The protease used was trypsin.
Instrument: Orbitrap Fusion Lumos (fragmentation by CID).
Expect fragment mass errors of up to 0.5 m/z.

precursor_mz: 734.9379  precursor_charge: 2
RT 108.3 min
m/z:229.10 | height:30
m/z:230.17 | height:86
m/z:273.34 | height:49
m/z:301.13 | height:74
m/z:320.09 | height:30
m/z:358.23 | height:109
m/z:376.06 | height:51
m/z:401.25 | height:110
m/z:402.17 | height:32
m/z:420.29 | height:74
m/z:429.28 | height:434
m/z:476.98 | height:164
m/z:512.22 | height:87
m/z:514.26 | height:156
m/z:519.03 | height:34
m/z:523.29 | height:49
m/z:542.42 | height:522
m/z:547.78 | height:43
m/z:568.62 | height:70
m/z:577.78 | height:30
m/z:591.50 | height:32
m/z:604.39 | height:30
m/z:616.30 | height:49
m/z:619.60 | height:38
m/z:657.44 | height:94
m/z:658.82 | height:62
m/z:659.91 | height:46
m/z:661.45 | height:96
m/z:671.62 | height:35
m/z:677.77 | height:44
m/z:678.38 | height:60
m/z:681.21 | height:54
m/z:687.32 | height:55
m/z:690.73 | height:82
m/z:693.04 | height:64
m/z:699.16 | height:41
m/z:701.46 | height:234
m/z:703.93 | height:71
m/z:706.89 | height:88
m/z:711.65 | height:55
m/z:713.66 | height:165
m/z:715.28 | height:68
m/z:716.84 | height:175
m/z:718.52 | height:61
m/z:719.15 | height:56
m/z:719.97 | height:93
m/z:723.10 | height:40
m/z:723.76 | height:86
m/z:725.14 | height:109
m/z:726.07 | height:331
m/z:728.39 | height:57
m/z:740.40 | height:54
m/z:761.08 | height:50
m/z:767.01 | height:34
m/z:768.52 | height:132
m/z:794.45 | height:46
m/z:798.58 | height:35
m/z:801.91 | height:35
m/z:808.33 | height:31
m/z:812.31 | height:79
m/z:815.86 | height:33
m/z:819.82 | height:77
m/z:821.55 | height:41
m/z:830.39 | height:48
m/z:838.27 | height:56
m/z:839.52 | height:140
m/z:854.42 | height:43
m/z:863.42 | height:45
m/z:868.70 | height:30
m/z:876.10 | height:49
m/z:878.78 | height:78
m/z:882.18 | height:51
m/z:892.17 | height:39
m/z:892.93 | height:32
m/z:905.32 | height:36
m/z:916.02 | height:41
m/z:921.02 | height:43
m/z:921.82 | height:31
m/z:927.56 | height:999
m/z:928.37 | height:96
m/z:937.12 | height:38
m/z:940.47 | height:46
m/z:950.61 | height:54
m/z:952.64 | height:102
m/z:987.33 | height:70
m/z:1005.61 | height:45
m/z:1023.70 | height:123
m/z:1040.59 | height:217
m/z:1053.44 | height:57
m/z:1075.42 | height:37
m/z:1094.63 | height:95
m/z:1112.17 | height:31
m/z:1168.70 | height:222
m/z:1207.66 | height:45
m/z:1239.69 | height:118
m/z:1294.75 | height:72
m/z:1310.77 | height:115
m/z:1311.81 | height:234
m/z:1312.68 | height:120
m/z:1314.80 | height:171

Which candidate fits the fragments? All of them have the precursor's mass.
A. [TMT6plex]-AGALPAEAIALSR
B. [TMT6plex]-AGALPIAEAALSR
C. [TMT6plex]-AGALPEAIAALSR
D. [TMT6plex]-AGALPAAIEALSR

C
Match counts for b and y ions: 13 for A, 13 for B, 16 for C and 12 for D.

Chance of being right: 99%
Peak annotations: 701.46 = y7; 927.56 = y9; 1040.59 = y10; 1168.70 = y12; 358.23 = b2; 429.28 = b3; 542.42 = b4; 768.52 = b6; 839.52 = b7; 952.64 = b8; 1023.70 = b9; 1094.63 = b10; 1207.66 = b11; 1294.75 = b12; 821.55 = b7-H2O; 1005.61 = b9-H2O; 273.34 = a1; 401.25 = a3; 726.07 = prec-H2O^2+; 928.37 = y9 isotope